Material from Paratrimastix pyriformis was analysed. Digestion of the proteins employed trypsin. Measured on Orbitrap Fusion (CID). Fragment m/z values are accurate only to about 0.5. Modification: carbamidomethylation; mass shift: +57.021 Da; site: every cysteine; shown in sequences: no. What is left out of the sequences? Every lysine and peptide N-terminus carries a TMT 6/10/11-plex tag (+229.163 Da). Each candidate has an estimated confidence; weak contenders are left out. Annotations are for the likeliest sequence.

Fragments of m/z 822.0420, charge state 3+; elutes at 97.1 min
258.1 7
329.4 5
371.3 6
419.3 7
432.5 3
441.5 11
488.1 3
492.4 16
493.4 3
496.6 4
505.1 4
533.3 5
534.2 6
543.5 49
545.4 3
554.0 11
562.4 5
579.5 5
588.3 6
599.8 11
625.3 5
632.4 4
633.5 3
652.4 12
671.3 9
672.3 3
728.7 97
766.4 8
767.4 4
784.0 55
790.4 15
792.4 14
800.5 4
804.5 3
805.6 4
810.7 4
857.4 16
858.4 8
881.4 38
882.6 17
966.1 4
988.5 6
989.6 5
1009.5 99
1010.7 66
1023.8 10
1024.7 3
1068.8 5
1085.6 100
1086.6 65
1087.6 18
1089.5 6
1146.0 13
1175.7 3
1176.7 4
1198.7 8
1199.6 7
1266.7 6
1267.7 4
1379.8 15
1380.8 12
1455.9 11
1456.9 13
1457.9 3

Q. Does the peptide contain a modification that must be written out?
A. No modification to report.

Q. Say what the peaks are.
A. 419.3 is y3, 671.3 is y5, 800.5 is y6, 857.4 is y7, 988.5 is y8, 1085.6 is y9, 543.5 is y9²⁺, 1198.7 is y10, 599.8 is y10²⁺, 1455.9 is y12, 728.7 is y12²⁺, 792.4 is y13²⁺, 1068.8 is y17²⁺, 329.4 is b1, 492.4 is b2, 652.4 is b3, 766.4 is b4, 881.4 is b5, 441.5 is b5²⁺, 1009.5 is b6, 554.0 is b7²⁺, 1266.7 is b8, 1379.8 is b9, 804.5 is b11²⁺, 966.1 is b14²⁺, 1023.8 is b15²⁺, 493.4 is b2+i, 672.3 is y5+i, 767.4 is b4+i, 858.4 is y7+i, 882.6 is b5+i, 1010.7 is b6+i, 1086.6 is y9+i, 1199.6 is y10+i, 1267.7 is b8+i, 1380.8 is b9+i, 1456.9 is y12+i

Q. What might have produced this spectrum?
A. VYCNDQPCLPMGEHDMLR (very high, 99%)

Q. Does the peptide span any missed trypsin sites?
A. Missed sites: 0.